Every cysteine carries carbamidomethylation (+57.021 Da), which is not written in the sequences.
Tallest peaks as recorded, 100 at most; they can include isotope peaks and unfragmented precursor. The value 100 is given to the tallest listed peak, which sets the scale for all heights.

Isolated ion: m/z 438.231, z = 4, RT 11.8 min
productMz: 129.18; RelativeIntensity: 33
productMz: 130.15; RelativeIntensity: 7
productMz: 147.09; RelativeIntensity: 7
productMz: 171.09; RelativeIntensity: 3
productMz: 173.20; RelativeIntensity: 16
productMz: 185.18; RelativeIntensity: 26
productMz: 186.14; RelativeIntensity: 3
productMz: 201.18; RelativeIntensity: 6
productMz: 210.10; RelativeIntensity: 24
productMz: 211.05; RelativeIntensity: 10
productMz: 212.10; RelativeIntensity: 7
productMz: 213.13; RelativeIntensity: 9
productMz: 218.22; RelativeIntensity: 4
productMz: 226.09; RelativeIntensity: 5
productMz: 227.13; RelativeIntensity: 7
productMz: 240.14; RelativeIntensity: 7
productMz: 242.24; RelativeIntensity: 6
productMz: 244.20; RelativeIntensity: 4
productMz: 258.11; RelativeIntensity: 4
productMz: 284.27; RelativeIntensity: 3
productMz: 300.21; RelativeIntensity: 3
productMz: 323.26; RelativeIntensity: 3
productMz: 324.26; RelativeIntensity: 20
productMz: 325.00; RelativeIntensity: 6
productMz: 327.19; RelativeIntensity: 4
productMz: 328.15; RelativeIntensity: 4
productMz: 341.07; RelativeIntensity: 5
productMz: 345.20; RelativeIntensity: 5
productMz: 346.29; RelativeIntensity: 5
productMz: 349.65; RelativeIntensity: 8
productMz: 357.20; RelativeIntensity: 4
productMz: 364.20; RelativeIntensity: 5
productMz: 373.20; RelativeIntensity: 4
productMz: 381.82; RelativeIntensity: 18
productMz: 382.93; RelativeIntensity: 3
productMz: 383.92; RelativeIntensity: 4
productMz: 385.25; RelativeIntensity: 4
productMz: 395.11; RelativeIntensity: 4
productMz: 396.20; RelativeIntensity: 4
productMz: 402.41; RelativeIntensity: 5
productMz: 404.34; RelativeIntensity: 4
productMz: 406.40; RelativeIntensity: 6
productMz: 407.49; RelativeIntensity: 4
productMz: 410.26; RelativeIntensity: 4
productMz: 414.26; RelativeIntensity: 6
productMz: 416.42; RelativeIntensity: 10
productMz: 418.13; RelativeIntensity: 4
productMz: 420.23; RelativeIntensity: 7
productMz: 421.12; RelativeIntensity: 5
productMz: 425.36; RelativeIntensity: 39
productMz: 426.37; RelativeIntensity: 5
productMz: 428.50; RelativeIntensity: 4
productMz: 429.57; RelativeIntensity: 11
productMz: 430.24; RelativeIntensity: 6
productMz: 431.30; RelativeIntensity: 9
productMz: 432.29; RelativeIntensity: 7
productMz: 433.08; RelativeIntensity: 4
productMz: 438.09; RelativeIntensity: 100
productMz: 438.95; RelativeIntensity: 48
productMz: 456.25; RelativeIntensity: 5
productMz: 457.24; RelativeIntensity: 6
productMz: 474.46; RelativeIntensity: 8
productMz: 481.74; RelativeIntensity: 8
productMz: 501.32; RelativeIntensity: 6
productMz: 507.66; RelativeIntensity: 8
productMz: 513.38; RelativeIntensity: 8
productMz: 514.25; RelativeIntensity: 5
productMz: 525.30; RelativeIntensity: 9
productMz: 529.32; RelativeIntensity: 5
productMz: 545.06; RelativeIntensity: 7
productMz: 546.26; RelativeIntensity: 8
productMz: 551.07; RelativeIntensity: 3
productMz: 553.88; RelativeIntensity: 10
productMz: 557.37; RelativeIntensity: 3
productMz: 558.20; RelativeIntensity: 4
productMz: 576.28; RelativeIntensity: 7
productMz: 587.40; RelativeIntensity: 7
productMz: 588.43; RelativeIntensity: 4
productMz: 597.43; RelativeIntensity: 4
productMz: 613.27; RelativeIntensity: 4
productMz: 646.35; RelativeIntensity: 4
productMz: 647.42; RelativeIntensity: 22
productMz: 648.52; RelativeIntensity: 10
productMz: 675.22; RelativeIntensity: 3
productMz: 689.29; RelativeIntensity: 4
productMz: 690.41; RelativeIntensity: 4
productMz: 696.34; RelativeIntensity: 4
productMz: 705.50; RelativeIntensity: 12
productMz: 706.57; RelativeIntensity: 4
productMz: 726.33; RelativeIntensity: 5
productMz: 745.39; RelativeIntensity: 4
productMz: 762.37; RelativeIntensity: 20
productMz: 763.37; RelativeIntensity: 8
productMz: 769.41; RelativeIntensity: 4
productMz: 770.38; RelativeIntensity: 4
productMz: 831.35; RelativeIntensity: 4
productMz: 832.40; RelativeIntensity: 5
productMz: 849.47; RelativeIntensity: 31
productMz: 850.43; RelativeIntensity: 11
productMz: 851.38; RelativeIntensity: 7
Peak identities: 425.36 -> y7++ | 129.18 -> y1-H2O | 849.47 -> y7 | 185.18 -> a2 | 647.42 -> y5 | 324.26 -> b3-NH3 or y5++ | 762.37 -> y6 | 381.82 -> y6++ | 705.50 -> y13++ | 850.43 -> y7 iso1 | 648.52 -> y5 iso1 | 553.88 -> y10++ | 213.13 -> b2 | 431.30 -> y3 | 525.30 -> y9++ | 763.37 -> y6 iso1 | 481.74 -> y8++ | 546.26 -> y4 | 147.09 -> y1 | 414.26 -> y3-NH3 | 832.40 -> y7-NH3 | 456.25 -> b4 | 597.43 -> y11++ | 745.39 -> y6-NH3 | 769.41 -> y14++ | 557.37 -> b5
Peptide: VIKDTSGSISN(+0.98)TDRQK (highly likely, 95%)
Modified residues: deamidation on N11; Monoisotopic mass: 1748.8905 Da; Explained intensity: 38%; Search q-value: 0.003; Residues the ladder does not order: V1-I2, R14-Q15

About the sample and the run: Derived from Sus scrofa domesticus. Conditions of this sample: strain: Duroc; material: seminal plasma extracellular vesicles; method: nano-LC C18, Orbitrap Fusion Lumos, positive mode, data-dependent acquisition. The digest was prepared with trypsin. MS2 fragmentation method: HCD. The fragment scans are low resolution (about ±0.5 m/z).